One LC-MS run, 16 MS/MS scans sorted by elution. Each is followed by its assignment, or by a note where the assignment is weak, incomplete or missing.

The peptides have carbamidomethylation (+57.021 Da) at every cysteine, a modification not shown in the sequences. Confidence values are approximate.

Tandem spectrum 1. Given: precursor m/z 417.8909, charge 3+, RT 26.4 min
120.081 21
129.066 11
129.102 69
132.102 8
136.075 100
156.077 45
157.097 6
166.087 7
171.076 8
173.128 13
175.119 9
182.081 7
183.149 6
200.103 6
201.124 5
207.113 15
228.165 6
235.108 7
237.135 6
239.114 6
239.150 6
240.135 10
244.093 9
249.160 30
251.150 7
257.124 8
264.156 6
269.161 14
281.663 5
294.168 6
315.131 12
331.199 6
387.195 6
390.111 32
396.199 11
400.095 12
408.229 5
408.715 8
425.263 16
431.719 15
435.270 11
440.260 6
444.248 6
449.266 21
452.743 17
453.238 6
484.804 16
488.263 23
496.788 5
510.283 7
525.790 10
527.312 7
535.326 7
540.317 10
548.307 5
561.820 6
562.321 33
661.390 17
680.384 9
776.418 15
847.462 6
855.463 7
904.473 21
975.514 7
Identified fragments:
* 132.102 = y1 +L
* 269.161 = y2 +H
* 425.263 = y3 +R
* 562.321 = y4 +H
* 281.663 = y4^2
* 661.390 = y5 +V
* 331.199 = y5^2
* 776.418 = y6 +D
* 847.462 = y7 +A
* 904.473 = y8 +G
* 452.743 = y8^2
* 975.514 = y9 +A
* 488.263 = y9^2
* 251.150 = y2-H2O
* 249.160 = a2
* 200.103 = int. AGA
* 244.093 = int. GAD
* 315.131 = int. AGAD
* 136.075 = immonium Y
Ranked matches:
1. LYAGADVHRHL | very high
Molecular formula: C56H86N18O15
Mass error: -0.9 ppm
Share of listed intensity explained: 41%
Bond coverage: 9 of 10
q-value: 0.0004

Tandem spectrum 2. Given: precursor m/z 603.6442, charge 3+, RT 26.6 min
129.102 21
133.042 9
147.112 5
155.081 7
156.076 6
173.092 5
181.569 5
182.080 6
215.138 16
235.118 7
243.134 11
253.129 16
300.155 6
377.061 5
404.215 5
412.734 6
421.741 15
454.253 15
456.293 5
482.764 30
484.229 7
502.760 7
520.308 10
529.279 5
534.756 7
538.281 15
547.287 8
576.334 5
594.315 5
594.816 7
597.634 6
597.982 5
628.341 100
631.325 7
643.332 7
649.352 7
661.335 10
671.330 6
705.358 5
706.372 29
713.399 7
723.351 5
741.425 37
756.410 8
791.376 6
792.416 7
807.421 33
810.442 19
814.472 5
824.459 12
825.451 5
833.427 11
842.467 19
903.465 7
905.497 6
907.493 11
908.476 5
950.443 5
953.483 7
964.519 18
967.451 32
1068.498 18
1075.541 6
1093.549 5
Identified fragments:
* 147.112 = y1 +K
* 520.308 = y5
* 649.352 = y6 +E
* 706.372 = y7 +G
* 807.421 = y8 +T
* 404.215 = y8^2
* 967.451 = y9 +C
* 484.229 = y9^2
* 1068.498 = y10 +T
* 534.756 = y10^2
* 456.293 = b4
* 628.341 = b6 +GD
* 741.425 = b7 +I
* 842.467 = b8 +T
* 421.741 = b8^2
* 129.102 = y1-H2O
* 824.459 = b8-H2O
* 825.451 = b8-NH3
* 412.734 = b8-H2O^2
* 215.138 = int. IT
* 133.042 = immonium C(cam)
Ranked matches:
1. RVTVGDITCTGEGTSKK | very high
Molecular formula: C73H129N23O28S
Mass error: +0.5 ppm
Share of listed intensity explained: 53%
Bond coverage: 9 of 16
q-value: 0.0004

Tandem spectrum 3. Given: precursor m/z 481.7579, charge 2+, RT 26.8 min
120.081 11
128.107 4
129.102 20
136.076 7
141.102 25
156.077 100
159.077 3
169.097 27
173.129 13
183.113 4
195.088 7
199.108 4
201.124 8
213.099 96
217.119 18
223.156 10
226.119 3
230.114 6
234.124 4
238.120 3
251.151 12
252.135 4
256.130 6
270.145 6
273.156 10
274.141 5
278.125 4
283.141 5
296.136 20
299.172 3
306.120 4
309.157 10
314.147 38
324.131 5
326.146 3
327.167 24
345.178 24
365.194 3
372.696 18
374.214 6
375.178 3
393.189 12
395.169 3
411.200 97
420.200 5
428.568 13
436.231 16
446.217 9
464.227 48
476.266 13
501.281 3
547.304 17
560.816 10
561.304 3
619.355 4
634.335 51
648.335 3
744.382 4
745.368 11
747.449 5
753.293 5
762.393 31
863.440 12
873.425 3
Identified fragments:
* 476.266 = y4
* 547.304 = y5 +A
* 634.335 = y6 +S
* 762.393 = y7 +Q
* 863.440 = y8 +T
* 201.124 = b2 +VT
* 309.157 = y6-NH3^2
* 744.382 = y7-H2O
* 745.368 = y7-NH3
* 372.696 = y7-H2O^2
* 183.113 = b2-H2O
* 173.129 = a2
Ranked matches:
1. VTQSAGRLM | very high
Molecular formula: C39H71N13O13S
Mass error: -0.3 ppm
Share of listed intensity explained: 20%
Bond coverage: 5 of 8
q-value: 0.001

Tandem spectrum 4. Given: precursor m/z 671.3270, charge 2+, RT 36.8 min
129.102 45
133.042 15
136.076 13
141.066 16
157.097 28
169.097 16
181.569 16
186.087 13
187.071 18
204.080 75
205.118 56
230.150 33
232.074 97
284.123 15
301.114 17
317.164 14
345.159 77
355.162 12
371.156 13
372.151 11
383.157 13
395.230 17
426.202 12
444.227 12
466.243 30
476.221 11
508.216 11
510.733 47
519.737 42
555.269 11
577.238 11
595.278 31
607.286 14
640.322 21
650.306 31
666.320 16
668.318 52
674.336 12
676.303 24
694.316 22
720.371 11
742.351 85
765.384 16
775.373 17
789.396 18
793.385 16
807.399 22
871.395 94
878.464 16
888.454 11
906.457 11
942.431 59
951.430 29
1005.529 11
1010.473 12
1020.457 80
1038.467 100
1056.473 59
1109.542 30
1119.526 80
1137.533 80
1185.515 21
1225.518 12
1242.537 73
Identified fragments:
* 205.118 = y2 +VS
* 674.336 = y7
* 232.074 = b2 +CA
* 345.159 = b3 +I
* 444.227 = b4 +V
* 668.318 = b6 +SH
* 951.430 = b9 +PAD
* 476.221 = b9^2
* 1038.467 = b10 +S
* 519.737 = b10^2
* 1137.533 = b11 +V
* 793.385 = y8-H2O
* 650.306 = b6-H2O
* 1020.457 = b10-H2O
* 510.733 = b10-H2O^2
* 1119.526 = b11-H2O
* 133.042 = a1
* 204.080 = a2
* 317.164 = a3
* 640.322 = a6
* 1010.473 = a10
* 1109.542 = a11
* 169.097 = int. PA
* 187.071 = int. AD
* 284.123 = int. PAD
* 371.156 = int. PADS
Ranked matches:
1. CAIVSHPADSVVS | very high
Molecular formula: C56H92N16O20S
Mass error: -0.0 ppm
Share of listed intensity explained: 52%
Bond coverage: 7 of 12
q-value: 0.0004

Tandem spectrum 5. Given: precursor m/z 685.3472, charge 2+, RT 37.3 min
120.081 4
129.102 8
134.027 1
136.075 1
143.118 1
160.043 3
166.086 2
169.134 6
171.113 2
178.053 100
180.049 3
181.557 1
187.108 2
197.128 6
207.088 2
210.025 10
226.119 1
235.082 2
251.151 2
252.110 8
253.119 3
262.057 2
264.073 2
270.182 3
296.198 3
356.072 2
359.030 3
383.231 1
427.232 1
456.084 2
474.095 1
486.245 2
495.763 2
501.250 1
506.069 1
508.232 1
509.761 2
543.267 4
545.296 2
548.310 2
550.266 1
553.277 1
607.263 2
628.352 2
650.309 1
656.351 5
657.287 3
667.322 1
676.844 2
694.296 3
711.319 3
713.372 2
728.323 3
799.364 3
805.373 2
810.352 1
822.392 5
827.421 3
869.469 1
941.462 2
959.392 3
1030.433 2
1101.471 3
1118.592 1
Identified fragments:
* 166.086 = y1 +F
* 253.119 = y2 +S
* 548.310 = y5 +PVV
* 1118.592 = y11
* 252.110 = b2 +HN
* 607.263 = b6
* 694.296 = b7 +S
* 822.392 = b8 +K
* 509.761 = b10^2 +PV
* 235.082 = b2-NH3
* 805.373 = b8-NH3
* 501.250 = b10-NH3^2
* 676.844 = precursor-NH3^2
* 120.081 = immonium F
Ranked matches:
1. HNSGPNSKPVVSF | high
Molecular formula: C60H92N18O19
Mass error: +0.9 ppm
Share of listed intensity explained: 14%
Bond coverage: 7 of 12
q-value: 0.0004

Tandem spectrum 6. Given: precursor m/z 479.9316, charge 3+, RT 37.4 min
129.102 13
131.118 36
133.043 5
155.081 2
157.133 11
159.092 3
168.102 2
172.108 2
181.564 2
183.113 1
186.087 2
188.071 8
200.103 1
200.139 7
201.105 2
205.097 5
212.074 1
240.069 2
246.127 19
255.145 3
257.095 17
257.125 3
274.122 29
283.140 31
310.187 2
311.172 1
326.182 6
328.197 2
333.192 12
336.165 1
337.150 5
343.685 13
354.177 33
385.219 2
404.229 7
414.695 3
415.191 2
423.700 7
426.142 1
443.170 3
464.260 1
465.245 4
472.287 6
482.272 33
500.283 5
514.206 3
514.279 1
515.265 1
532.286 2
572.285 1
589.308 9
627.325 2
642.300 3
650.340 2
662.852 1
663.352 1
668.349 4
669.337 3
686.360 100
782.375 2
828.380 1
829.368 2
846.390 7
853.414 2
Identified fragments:
* 472.287 = y4
* 627.325 = y11^2
* 662.852 = y12^2 +A
* 532.286 = b10^2
* 333.192 = b6-H2O^2
* 157.133 = a2
* 663.352 = y12^2 iso1
Ranked matches:
1. LANLDRAPDPTVR | very low
2. LLIPMSNTTLPHT | very low
Another sequence also explains some of the peaks.

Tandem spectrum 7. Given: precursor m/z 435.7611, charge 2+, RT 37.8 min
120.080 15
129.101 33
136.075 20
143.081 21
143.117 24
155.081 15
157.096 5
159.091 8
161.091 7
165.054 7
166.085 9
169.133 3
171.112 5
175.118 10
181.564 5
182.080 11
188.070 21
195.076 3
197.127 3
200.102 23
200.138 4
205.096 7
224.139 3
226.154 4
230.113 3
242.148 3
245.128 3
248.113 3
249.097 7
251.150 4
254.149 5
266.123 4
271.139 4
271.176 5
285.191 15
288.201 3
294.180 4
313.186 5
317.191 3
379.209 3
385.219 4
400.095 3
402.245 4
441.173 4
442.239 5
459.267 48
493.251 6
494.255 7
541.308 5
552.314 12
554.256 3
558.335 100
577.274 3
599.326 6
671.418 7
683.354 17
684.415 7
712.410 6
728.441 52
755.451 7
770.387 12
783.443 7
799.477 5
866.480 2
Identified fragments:
* 175.118 = y1 +R
* 288.201 = y2 +L
* 402.245 = y3 +N
* 459.267 = y4 +G
* 558.335 = y5 +V
* 671.418 = y6 +I
* 728.441 = y7 +G
* 799.477 = y8 +A
* 143.081 = b2 +AA
* 200.102 = b3 +G
* 313.186 = b4 +I
* 271.176 = y2-NH3
* 385.219 = y3-NH3
* 442.239 = y4-NH3
* 541.308 = y5-NH3
* 285.191 = a4
* 129.101 = int. VG-CO
* 143.117 = int. GI-CO
* 157.096 = int. VG
* 171.112 = int. GI
* 242.148 = int. AGI
* 271.139 = int. VGN
Ranked matches:
1. AAGIVGNLR | very high
Molecular formula: C37H67N13O11
Mass error: -0.7 ppm
Share of listed intensity explained: 58%
Bond coverage: 8 of 8
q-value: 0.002

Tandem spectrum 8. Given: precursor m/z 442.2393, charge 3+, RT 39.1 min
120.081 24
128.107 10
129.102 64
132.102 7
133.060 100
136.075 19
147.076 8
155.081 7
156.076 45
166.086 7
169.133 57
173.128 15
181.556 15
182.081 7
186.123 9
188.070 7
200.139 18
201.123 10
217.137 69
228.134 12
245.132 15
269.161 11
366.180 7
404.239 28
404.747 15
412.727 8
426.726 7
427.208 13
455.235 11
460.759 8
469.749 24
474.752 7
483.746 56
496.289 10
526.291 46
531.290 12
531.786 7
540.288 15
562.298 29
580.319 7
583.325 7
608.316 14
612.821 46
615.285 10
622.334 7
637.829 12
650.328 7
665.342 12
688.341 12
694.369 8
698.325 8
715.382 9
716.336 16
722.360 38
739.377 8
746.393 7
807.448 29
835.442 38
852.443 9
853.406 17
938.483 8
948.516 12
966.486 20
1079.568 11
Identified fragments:
* 133.060 = y1 +N
* 245.132 = b2 +LM
* 715.382 = b7
* 852.443 = b8 +H
* 426.726 = b8^2
* 455.235 = b9^2 +G
* 966.486 = b10 +G
* 483.746 = b10^2
* 1079.568 = b11 +L
* 540.288 = b11^2
* 228.134 = y2-H2O
* 531.786 = y11-H2O^2
* 217.137 = a2
* 938.483 = a10
Ranked matches:
1. LMGKEGVHGGLIN | very high
Molecular formula: C57H97N17O17S
Mass error: -0.6 ppm
Share of listed intensity explained: 29%
Bond coverage: 7 of 12
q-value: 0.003

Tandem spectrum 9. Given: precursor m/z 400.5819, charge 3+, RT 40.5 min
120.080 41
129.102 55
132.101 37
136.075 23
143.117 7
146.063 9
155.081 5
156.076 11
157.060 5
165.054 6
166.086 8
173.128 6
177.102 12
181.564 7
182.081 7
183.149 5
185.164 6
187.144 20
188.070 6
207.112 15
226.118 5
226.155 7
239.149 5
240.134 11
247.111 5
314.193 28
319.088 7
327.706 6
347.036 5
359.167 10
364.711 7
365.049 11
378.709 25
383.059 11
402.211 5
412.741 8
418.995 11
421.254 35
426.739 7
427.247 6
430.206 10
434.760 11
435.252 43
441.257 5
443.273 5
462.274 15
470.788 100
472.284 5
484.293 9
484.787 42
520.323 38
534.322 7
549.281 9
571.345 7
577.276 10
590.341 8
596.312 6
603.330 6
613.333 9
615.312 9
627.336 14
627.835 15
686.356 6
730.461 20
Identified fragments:
* 132.101 = y1 +L
* 314.193 = b5^2
* 378.709 = b6^2 +E
* 435.252 = b7^2 +L
* 484.787 = b8^2 +V
* 534.322 = b9^2 +V
* 426.739 = b7-NH3^2
Ranked matches:
1. RGKERELVVL isolated at M+1 | very high
Molecular formula: C52H95N17O15
Share of listed intensity explained: 21%
Bond coverage: 5 of 9
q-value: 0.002

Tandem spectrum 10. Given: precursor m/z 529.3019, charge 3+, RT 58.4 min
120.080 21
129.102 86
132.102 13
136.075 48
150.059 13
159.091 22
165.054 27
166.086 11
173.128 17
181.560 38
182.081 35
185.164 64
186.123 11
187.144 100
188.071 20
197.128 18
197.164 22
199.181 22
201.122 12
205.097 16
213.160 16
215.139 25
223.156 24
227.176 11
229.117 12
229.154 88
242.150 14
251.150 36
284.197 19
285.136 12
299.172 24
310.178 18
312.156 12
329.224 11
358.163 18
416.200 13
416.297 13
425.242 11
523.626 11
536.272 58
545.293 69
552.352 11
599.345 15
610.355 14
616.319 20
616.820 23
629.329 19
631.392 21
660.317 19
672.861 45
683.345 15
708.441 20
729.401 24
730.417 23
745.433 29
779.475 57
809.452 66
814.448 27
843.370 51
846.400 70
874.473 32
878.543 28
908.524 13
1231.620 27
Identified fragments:
* 132.102 = y1 +L
* 416.297 = y3 +KR
* 631.392 = y5 +SQ
* 745.433 = y6 +N
* 874.473 = y7 +E
* 1231.620 = y10 +DEL
* 616.319 = y10^2
* 672.861 = y11^2 +I
* 729.401 = y12^2 +L
* 599.345 = b5
* 523.626 = precursor-NH3^3
* 616.820 = y10^2 iso1
Ranked matches:
1. KLIDELENSQKRL | high
Molecular formula: C68H120N20O23
Mass error: +0.2 ppm
Share of listed intensity explained: 15%
Bond coverage: 9 of 12
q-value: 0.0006

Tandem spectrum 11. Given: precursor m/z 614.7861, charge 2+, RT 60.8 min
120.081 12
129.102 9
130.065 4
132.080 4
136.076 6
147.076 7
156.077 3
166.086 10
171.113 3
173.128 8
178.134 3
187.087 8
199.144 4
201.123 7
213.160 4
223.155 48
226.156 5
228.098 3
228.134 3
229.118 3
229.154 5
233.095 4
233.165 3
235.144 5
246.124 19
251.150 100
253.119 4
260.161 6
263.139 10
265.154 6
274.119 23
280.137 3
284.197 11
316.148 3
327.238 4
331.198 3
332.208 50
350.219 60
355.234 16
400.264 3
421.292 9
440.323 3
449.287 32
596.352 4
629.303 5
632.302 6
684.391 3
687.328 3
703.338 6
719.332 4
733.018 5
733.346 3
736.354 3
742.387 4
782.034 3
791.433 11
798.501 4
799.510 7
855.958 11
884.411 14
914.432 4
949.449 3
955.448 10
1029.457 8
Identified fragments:
* 166.086 = y1 +F
* 253.119 = y2 +S
* 884.411 = y7
* 955.448 = y8 +A
* 274.119 = b2 +SW
* 246.124 = a2
* 120.081 = immonium F
* 136.076 = immonium Y
Ranked matches:
1. SWAPKYNESF | very low

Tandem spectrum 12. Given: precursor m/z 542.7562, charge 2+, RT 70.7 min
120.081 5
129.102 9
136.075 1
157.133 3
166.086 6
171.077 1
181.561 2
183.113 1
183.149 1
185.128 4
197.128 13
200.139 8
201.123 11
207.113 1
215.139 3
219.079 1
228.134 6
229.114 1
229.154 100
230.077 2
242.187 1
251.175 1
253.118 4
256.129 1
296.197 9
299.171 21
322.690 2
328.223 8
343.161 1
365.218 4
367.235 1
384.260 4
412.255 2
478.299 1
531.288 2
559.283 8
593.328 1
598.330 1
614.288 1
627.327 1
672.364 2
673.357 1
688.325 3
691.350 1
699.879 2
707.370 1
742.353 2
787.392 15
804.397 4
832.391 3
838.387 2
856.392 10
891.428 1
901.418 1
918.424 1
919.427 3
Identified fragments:
* 166.086 = y1 +F
* 253.118 = y2 +S
* 627.327 = y5 +RFA
* 742.353 = y6 +D
* 856.392 = y7 +N
* 343.161 = b3 +DLN
* 614.288 = b5 +DR
* 832.391 = b7 +FA
* 919.427 = b8 +S
* 838.387 = y7-H2O
* 901.418 = b8-H2O
* 201.123 = a2
* 804.397 = a7
* 891.428 = a8
* 120.081 = immonium F
Ranked matches:
1. DLNDRFASF | high
Molecular formula: C48H69N13O16
Mass error: -0.6 ppm
Share of listed intensity explained: 18%
Bond coverage: 6 of 8
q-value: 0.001

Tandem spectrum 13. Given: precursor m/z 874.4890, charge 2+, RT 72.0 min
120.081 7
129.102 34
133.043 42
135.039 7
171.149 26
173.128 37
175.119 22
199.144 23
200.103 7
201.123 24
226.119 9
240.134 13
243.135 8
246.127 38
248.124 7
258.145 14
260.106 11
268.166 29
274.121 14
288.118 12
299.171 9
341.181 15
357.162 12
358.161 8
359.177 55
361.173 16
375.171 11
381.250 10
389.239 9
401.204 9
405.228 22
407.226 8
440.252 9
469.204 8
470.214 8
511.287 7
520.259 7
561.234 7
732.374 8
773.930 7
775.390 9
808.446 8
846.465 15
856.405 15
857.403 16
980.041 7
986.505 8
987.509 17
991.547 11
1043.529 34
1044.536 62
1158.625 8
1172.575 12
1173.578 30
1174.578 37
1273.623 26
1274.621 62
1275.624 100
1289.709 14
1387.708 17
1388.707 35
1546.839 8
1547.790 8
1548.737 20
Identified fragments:
* 389.239 = y3 +KEL
* 991.547 = y8
* 1289.709 = y11 +AQV
* 1546.839 = y14 +TGV
* 773.930 = y14^2
* 201.123 = b2 +TV
* 808.446 = b15^2
* 243.135 = y2-H2O
* 341.181 = b4-H2O
* 440.252 = b5-H2O
* 511.287 = b6-H2O
* 173.128 = a2
Ranked matches:
1. TVTGVAQVKIMTEKEL isolated at M+1 | high
Molecular formula: C76H135N19O25S
Share of listed intensity explained: 13%
Bond coverage: 5 of 15
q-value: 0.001

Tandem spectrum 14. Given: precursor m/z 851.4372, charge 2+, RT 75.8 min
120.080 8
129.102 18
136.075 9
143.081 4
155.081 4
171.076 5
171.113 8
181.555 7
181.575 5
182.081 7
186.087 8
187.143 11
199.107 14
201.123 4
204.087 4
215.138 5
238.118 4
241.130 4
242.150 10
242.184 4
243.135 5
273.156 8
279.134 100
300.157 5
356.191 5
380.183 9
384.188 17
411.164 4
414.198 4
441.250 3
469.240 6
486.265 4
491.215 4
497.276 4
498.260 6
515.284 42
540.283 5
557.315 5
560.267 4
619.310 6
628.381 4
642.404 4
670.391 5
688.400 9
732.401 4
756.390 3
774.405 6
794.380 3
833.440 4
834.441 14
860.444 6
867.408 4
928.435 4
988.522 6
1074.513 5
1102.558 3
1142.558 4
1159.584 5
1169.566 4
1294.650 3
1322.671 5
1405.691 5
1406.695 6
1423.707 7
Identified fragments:
* 515.284 = y5
* 215.138 = b2 +TI
* 774.405 = b8
* 1074.513 = b11 +GDQ
* 242.150 = y2-H2O
* 243.135 = y2-NH3
* 300.157 = y3-NH3
* 497.276 = y5-H2O
* 498.260 = y5-NH3
* 756.390 = b8-H2O
* 928.435 = b10-H2O
* 1169.566 = b12-H2O
* 187.143 = a2
Ranked matches:
1. TITGSTNVGDQLPTGQL | high
Molecular formula: C71H120N20O28
Mass error: +1.0 ppm
Share of listed intensity explained: 22%
Bond coverage: 4 of 16
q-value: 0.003

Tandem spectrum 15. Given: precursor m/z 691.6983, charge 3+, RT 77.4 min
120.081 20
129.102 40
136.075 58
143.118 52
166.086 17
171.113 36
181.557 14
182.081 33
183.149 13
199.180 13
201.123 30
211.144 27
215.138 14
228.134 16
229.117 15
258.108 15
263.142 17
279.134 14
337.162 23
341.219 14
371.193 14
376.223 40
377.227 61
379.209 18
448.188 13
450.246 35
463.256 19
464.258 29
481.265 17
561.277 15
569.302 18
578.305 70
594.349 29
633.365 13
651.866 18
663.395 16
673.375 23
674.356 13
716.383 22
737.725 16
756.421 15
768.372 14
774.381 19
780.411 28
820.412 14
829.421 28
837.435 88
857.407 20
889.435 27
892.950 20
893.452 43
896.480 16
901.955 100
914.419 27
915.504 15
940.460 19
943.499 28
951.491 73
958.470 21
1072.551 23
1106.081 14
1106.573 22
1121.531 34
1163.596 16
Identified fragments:
* 182.081 = y1 +Y
* 279.134 = y2 +P
* 633.365 = y5 +VVR
* 481.265 = y8^2 +GRD
* 594.349 = y10^2 +LI
* 651.866 = y11^2 +D
* 716.383 = y12^2 +E
* 780.411 = y13^2 +Q
* 837.435 = y14^2 +N
* 901.955 = y15^2 +E
* 951.491 = y16^2 +V
* 171.113 = b2 +GI
* 892.950 = y15-H2O^2
* 893.452 = y15-NH3^2
* 143.118 = a2
* 136.075 = immonium Y
Ranked matches:
1. GIVENQEDLIGRDVVRPY isolated at M+1 | very high
Molecular formula: C90H146N26O30
Share of listed intensity explained: 38%
Bond coverage: 11 of 17
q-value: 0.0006

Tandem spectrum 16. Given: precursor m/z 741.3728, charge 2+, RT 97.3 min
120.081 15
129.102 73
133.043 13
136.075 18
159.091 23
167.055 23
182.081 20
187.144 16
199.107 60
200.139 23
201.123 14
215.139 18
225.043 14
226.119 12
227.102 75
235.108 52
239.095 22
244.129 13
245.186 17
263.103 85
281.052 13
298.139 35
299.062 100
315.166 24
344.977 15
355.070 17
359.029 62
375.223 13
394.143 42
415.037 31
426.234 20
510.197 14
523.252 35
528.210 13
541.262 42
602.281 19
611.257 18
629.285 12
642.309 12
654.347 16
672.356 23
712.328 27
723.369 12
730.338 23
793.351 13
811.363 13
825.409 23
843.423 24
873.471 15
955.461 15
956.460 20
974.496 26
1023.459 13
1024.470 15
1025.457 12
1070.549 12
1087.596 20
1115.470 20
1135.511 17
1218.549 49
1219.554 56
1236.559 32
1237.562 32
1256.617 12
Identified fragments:
* 245.186 = y2 +IL
* 1087.596 = y11
* 263.103 = b2 +DF
* 394.143 = b3 +M
* 1135.511 = b11
* 1236.559 = b12 +T
* 1218.549 = b12-H2O
* 235.108 = a2
* 315.166 = int. KAD
* 120.081 = immonium F
* 1219.554 = b12-H2O iso1
* 1237.562 = b12 iso1
Ranked matches:
1. DFMLGAKADGETIL isolated at M+1 | high
Molecular formula: C65H105N15O22S
Share of listed intensity explained: 26%
Bond coverage: 4 of 13
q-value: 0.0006

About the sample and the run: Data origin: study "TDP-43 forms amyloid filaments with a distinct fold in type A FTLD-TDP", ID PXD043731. The biological source of the sample is Homo sapiens. The sample was digested using chymotrypsin. The spectra come from Orbitrap Eclipse, and fragmentation was by HCD.